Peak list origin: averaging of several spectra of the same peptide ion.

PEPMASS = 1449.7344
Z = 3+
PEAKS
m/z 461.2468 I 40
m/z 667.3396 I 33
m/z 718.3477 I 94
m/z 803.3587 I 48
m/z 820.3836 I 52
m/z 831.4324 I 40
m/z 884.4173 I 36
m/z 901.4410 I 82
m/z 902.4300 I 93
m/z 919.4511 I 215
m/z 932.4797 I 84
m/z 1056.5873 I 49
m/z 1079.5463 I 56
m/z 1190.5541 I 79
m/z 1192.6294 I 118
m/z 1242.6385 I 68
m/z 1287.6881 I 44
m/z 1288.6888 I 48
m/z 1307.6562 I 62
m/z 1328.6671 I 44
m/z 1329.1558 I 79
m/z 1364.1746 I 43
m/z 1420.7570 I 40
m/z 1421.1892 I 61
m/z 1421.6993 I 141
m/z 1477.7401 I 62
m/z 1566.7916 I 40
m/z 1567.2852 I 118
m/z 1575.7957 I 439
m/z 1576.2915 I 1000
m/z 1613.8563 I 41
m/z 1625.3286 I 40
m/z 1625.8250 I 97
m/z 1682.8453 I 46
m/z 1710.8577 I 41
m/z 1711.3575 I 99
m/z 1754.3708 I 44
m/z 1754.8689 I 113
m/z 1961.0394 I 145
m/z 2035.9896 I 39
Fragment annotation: nothing assigned
Putative IDs: not identified

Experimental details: The sample was prepared from Escherichia coli. Fragmentation technique: HCD.